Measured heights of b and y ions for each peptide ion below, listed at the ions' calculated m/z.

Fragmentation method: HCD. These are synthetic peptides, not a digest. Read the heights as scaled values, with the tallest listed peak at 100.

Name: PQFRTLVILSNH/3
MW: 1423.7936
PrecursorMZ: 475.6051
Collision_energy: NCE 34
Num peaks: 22
156.077 100 y1
226.119 11 b2
265.148 4 b4^2
270.120 20 y2
315.672 12 b5^2
357.152 33 y3
372.214 24 b6^2
421.748 16 b7^2
470.236 31 y4
478.290 5 b8^2
526.814 2 y9^2
529.288 3 b4
578.348 2 b10^2
583.320 17 y5
600.348 12 y10^2
630.336 9 b5
664.378 13 y11^2
682.388 4 y6
743.420 25 b6
842.488 31 b7
955.572 12 b8
1155.688 4 b10

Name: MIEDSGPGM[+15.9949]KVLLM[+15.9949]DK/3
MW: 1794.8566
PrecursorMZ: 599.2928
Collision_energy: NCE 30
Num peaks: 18
147.113 13 y1
245.132 22 b2
262.140 8 y2
374.174 2 b3
409.175 6 y3
522.259 8 y4
581.268 2 b11^2
582.312 8 y10^2
610.823 10 y11^2
635.343 8 y5
654.339 29 y12^2
711.852 26 y13^2
734.412 4 y6
767.869 18 b14^2
776.373 100 y14^2
832.915 28 y15^2
862.507 2 y7
1163.616 2 y10

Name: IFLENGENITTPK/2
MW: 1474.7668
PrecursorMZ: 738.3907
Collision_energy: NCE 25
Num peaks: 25
147.113 2 y1
244.166 51 y2
261.160 100 b2
345.213 26 y3
374.244 22 b3
446.261 16 y4
487.251 2 y9^2
503.286 12 b4
551.772 3 y10^2
559.345 5 y5
608.314 44 y11^2
617.329 6 b5
673.388 12 y6
681.849 23 y12^2
802.430 9 y7
803.393 2 b7
859.452 35 y8
917.436 3 b8
973.495 66 y9
1030.520 7 b9
1102.537 68 y10
1131.568 5 b10
1215.622 75 y11
1232.616 5 b11
1362.690 7 y12